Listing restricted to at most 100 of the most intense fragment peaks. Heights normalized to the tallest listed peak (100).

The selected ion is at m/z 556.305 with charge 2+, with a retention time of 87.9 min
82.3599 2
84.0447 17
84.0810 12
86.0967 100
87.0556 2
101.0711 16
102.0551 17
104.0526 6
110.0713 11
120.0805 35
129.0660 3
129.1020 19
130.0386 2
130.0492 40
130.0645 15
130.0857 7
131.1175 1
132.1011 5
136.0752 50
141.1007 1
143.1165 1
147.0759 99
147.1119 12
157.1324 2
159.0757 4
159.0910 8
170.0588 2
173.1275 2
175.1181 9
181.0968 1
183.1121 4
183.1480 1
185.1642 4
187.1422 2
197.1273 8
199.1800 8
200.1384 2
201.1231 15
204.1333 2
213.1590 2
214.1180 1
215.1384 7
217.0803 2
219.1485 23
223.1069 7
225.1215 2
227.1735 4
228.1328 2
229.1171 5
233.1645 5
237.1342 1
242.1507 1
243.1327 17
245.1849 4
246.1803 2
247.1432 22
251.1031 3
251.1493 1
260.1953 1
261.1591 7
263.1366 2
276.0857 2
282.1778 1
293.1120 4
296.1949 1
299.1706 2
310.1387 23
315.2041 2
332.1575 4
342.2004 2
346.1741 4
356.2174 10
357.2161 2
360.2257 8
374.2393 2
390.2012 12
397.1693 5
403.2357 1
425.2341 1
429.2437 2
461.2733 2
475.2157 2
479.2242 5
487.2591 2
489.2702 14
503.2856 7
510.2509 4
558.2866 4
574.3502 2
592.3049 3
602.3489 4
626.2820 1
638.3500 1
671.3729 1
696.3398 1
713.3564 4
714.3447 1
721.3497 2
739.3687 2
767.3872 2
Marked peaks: 86.10 is Imm-L/I | 147.08 is y1 | 136.08 is Imm-Y | 130.05 is y1-NH3 | 120.08 is Imm-F | 310.14 is y2 | 219.15 is a2 | 247.14 is b2 | 84.04 is Imm-E-H2O | 243.13 is int(LE) | 102.06 is Imm-E | 101.07 is Imm-Q | 201.12 is int(LS) | 489.27 is b4 | 390.20 is int(FLE) | 356.22 is int(LEI) | 199.18 is int(IL-CO) | 360.23 is b3 | 261.16 is int(FL) | 215.14 is int(LE-CO) | 503.29 is int(FLEI) | 223.11 is int(SY-CO) | 397.17 is y3 | 233.16 is int(FL-CO) | 510.25 is y4 | 602.35 is b5 | 227.17 is int(IL) | 293.11 is y2-NH3 | 183.11 is int(LS-H2O) | 129.07 is y1-H2O | 251.10 is int(SY) | 461.27 is a4 | 173.13 is int(LS-CO) | 225.12 is int(LE-H2O)
What it could be:
#1 VFLEILSYQ (very high, 99%)
Intensity explained: 73% | Cleavages seen: 7 of 8 | Residues whose order the peaks leave open: V1-F2

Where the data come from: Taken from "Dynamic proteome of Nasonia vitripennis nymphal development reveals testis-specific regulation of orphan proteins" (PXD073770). Source organism: Nasonia vitripennis. The digestion used trypsin. Instrument | Q Exactive HF.